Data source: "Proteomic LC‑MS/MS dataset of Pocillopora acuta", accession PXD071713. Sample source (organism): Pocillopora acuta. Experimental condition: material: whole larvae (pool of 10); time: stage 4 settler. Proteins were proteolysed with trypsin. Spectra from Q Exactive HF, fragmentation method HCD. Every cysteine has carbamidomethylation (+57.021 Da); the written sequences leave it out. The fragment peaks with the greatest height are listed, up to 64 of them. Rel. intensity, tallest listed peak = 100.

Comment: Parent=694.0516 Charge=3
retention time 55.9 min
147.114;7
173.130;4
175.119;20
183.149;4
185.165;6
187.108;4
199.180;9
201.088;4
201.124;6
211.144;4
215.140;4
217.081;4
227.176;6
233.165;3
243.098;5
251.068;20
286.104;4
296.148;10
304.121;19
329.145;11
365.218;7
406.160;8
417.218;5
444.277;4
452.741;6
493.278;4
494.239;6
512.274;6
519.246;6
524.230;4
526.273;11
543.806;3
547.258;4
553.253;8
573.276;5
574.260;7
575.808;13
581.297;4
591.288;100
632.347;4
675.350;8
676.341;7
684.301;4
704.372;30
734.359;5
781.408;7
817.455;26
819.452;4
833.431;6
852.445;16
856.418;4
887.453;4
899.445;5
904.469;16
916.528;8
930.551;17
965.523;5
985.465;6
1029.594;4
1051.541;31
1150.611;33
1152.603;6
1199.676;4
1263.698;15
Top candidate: AM[+15.9949]APHPLVAFVLLLPFGDR (prob. 99%)
Mods: oxidation on M2
Elemental formula: C99H154N24O23S
Calculated mass: 2079.1339 Da
Bond coverage: 11 of 18
Protein: Cytochrome P450 (PMEA_00023698, A0AAU9XGL5)
Residues: 219-237
Precursor neutral mass: 2079.133 Da
Residues whose order the peaks leave open: A1-H5, P6-L7, F16-D18
Ion assignments:
ion	m/z
y1	175.119
int PL-CO	183.149
int LL-CO	199.180
int PL	211.144
int LL	227.176
y5²⁺	296.148
b8²⁺	417.218
b9²⁺	452.741
y4	494.239
b5	524.230
b10²⁺	526.273
y5-H2O	573.276
y5-NH3	574.260
b11²⁺	575.808
y5	591.288
b12²⁺	632.347
y6	704.372
b7	734.359
y7	817.455
b8	833.431
b9	904.469
y8	930.551
y9	1029.594
b10	1051.541
b11	1150.611
b12	1263.698